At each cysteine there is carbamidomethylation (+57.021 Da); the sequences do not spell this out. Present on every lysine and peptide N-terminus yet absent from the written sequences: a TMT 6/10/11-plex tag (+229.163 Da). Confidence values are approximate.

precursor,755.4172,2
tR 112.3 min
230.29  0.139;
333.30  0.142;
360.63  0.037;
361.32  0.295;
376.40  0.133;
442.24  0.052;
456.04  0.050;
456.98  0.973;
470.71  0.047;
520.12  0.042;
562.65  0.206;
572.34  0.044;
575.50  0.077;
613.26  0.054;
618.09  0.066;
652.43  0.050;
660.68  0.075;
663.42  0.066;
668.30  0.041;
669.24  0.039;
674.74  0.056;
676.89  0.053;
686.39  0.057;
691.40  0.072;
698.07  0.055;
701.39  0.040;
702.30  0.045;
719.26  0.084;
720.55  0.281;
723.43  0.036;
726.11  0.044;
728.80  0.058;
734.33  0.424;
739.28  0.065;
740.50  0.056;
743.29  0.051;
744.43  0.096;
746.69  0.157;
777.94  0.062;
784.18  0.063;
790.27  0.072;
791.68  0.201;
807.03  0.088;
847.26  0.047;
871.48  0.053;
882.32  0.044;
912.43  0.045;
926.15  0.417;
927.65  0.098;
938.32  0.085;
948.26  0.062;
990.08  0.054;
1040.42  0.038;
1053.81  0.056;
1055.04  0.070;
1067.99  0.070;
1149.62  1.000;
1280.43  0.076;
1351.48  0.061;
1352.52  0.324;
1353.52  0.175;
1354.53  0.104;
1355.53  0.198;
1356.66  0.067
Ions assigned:
a1: 333.30
b1: 361.32
y1: 376.40
y2: 562.65
b3: 572.34
y8++: 575.50
y3: 663.42
b4-H2O: 701.39
b4: 719.26
y4: 720.55
prec-H2O++: 746.69
y5: 791.68
y8: 1149.62
Candidate: MPNFAGTWK, almost certain
Modified residues: only the fixed ones
Formula: C65[13C]8H110N14[15N]2O16S
Calculated monoisotopic mass: 1508.8216 Da
Explained intensity: 34%
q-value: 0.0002
From protein: Cellular retinoic acid-binding protein 1 (CRABP1, P29762)
Taxon: Homo sapiens
Neutral mass: 1508.820 Da
Residues whose order the peaks leave open: P2-N3

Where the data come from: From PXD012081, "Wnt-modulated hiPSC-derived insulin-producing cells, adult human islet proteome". The sample was taken from Homo sapiens. Recorded for this sample: run type: fraction series; material: hiPSC-derived pancreatic endocrine cells and adult pancreatic islets (mixed in TMT pool); extract: basic pH reversed-phase peptide fraction. The peptides come from proteins digested with trypsin. Spectra were recorded on Orbitrap Fusion using CID fragmentation. Low-resolution MS/MS; allow 0.5 m/z on fragment masses.